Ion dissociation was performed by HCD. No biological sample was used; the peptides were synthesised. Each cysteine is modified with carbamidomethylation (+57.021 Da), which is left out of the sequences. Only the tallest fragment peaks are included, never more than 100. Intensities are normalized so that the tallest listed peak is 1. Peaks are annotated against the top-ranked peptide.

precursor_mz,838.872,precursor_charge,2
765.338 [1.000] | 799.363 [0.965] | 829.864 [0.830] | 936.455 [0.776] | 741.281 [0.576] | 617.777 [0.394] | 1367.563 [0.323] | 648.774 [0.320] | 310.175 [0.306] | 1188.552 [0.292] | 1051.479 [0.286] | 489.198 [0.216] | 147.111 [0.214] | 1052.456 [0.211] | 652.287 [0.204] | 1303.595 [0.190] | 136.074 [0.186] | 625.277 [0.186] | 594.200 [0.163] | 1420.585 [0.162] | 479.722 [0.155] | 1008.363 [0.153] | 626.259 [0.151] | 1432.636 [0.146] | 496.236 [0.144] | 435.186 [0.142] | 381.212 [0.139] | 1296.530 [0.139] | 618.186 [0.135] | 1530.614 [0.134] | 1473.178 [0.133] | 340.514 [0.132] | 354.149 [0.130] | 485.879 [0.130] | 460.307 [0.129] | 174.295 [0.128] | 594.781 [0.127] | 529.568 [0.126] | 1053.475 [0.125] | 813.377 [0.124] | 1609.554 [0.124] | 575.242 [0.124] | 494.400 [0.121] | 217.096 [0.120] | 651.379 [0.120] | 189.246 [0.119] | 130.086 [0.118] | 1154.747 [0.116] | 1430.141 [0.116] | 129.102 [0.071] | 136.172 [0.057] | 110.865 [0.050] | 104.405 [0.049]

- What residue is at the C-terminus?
  It is lysine (K).

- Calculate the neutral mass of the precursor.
  Neutral mass: 1675.729 Da; formula: (m/z − 1.00728) × 2.

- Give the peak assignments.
  147.111: y1, 310.175: y2, 381.212: y3, 496.236: y4, 625.277: y5, 936.455: y8, 1051.479: y9, 1188.552: y10, 594.781: y10^2, 1303.595: y11, 652.287: y11^2, 1432.636: y12, 765.338: y13^2, 489.198: b4, 626.259: b5, 741.281: b6, 1052.456: b9, 1296.530: b11, 648.774: b11^2, 1367.563: b12, 1530.614: b13, 129.102: y1-18, 130.086: y1-17, 829.864: prec-18^2, 136.074: immonium Y

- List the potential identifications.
  FPEDHDPTIEDAYK
Assignment confidence: 99%
Runners-up: none found